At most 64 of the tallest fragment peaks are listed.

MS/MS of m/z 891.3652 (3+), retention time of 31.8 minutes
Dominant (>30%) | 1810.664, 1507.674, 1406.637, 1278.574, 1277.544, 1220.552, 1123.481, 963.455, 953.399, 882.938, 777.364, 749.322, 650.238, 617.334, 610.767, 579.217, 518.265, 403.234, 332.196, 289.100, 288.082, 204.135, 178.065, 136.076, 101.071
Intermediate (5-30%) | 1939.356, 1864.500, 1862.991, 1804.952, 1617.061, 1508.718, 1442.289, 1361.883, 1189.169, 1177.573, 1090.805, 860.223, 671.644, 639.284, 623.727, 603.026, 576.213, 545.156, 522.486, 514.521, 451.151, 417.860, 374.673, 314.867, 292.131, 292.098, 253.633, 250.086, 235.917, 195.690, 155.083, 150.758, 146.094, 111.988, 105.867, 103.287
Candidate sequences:
1. N[Deamidated]GDYQAVQC[Carbamidomethyl]QTEGPC[Carbamidomethyl]WC[Carbamidomethyl]VDAQGK - almost certain, 99%
Modifications: deamidation on N1, carbamidomethylation on C9, carbamidomethylation on C15 and carbamidomethylation on C17 | Monoisotopic mass: 2671.0737 Da | Precursor error: +0.0 ppm | Share of listed intensity explained: 60% | Bond coverage: 16 of 22 | Source protein: Thyroglobulin (TG, P01266) | Residues: 322-344 | Taxon: Homo sapiens | Order not shown by the fragments: N1-D3, Q8-Q10, T11-E12, G22-K23
Explained peaks:
- 101.071: Imm-Q
- 136.076: Imm-Y
- 155.083: internal-GP
- 204.135: y2
- 288.082: b3
- 289.100: internal-QC[Carbamidomethyl]
- 292.131: internal-YQ
- 332.196: y3
- 403.234: y4
- 451.151: b4
- 518.265: y5
- 579.217: b5
- 610.767: y10(2+)
- 617.334: y6
- 639.284: y11(2+)
- 650.238: b6
- 749.322: b7
- 777.364: y7
- 953.399: y16-H2O(2+)
- 963.455: y8
- 1123.481: y9
- 1220.552: y10
- 1277.544: y11
- 1507.674: y13

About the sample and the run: Sampled organism(s): Homo sapiens. Peptides were generated by digestion with trypsin. MS/MS fragmentation: HCD.